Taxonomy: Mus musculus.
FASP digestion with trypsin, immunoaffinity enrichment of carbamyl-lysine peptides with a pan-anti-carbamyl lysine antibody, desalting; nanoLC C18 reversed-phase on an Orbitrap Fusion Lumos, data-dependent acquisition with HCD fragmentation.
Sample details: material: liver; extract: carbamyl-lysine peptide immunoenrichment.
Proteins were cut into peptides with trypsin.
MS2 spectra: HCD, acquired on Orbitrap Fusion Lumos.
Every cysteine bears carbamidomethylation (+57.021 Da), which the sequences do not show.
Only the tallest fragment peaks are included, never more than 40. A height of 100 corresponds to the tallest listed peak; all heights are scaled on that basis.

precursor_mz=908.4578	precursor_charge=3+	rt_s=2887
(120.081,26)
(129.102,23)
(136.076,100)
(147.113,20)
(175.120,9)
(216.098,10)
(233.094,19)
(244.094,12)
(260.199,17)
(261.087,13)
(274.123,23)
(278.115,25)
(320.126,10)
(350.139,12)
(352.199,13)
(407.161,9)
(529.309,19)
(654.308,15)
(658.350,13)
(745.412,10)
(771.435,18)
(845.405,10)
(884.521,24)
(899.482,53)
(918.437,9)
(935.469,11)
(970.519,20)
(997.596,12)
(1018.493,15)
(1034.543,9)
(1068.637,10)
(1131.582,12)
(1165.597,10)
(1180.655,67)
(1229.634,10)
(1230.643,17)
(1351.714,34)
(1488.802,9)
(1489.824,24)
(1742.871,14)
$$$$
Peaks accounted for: imm. Y at 136.08, y1 at 175.12, b3-18 at 320.13, y4 at 529.31, y5 at 658.35, y6 at 771.44, y7 at 884.52, y8 at 997.60, y9 at 1068.64, y15 at 1742.87
Candidate peptides:
- SSYATCVLVSEENTNAIIIEPEKR (prob. 90%)
Molecular formula: C116H191N31O42S
Calculated mass: 2722.3484 Da
Mass error: +1.2 ppm
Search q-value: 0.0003
Precursor neutral mass: 2722.352 Da
Order not fixed by the main ion series: S1-V9, S10-N15, P21-K23